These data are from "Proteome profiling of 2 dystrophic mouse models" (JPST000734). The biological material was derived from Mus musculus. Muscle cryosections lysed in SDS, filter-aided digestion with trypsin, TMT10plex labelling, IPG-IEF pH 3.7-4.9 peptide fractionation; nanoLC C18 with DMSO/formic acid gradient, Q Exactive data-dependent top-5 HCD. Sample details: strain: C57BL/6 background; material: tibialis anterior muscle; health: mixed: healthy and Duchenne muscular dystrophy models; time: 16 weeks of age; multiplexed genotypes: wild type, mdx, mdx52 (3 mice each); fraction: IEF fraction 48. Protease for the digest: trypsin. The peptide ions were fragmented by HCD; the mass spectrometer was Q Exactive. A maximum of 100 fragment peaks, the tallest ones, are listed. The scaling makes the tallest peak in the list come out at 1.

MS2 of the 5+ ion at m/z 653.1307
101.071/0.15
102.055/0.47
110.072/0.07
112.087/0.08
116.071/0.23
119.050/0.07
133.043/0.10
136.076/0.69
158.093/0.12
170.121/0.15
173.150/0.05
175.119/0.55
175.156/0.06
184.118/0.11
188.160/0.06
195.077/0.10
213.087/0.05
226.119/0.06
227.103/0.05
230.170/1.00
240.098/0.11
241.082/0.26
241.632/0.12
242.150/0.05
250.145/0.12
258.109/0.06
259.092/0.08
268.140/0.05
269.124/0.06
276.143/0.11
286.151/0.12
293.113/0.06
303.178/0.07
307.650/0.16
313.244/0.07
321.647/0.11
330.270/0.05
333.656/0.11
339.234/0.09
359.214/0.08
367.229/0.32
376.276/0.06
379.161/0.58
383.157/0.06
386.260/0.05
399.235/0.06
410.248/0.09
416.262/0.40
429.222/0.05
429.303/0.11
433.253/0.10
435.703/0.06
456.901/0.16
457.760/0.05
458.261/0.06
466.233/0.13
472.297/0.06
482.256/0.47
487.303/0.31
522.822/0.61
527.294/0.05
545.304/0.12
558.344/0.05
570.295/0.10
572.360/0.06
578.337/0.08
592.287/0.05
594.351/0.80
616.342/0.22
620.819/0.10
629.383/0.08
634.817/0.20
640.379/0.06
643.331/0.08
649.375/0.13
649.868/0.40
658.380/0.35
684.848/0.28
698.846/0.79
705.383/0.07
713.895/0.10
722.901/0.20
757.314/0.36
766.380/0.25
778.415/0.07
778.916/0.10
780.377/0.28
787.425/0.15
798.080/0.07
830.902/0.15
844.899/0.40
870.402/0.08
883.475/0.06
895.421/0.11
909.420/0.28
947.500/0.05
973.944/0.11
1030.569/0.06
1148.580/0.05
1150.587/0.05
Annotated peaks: 175.119 [y1+] | 303.178 [y2+] | 416.262 [y3+] | 545.304 [y4+] | 616.342 [y5+] | 487.303 [y6++] | 522.822 [y7++] | 594.351 [y8++] | 658.380 [y9++] | 722.901 [y10++] | 787.425 [y11++] | 798.080 [y17+++] | 367.229 [b1+] | 184.118 [b1++] | 482.256 [b2+] | 241.632 [b2++] | 321.647 [b3++] | 757.314 [b4+] | 379.161 [b4++] | 870.402 [b5+] | 435.703 [b5++] | 570.295 [b7++] | 634.817 [b8++] | 698.846 [b9++] | 466.233 [b9+++] | 780.377 [b10++] | 844.899 [b11++] | 909.420 [b12++] | 973.944 [b13++] | 158.093 [y1-NH3+] | 286.151 [y2-NH3+] | 399.235 [y3-NH3+] | 527.294 [y4-H2O+] | 649.375 [y9-H2O++] | 649.868 [y9-NH3++] | 713.895 [y10-H2O++] | 778.415 [y11-H2O++] | 778.916 [y11-NH3++] | 339.234 [a1+] | 240.098 [internal EQ-H2O] | 241.082 [internal EE-H2O] | 242.150 [internal LQ] | 258.109 [internal EQ] | 259.092 [internal EE] | 293.113 [internal YE] | 429.303 [internal AK(tmt)] | 558.344 [internal K(tmt)AE] | 572.360 [internal E(me)AK(tmt)] | 629.383 [internal AK(tmt)AE] | 101.071 [immonium Q] | 102.055 [immonium E] | 110.072 [immonium H] | 112.087 [immonium R-NH3] | 133.043 [immonium C(cam)] | 136.076 [immonium Y] | 230.170 [tag ion]
Top hit: (tmt)-HDC(cam)DLLREQYEEEQE(me)AK(tmt)AELQR
ID confidence: 85%
Modifications: a TMT 6/10/11-plex tag on the N-terminus, carbamidomethylation on C3, methylation on E15 and a TMT 6/10/11-plex tag on K17 | Chemical formula: C132[13C]8H223N37[15N]2O48S | Calculated monoisotopic mass: 3260.6137 Da | Precursor mass error: +1.0 ppm | Explained intensity: 77% | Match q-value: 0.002 | Observed mass: 3260.617 Da | Order taken from the database: L6-R7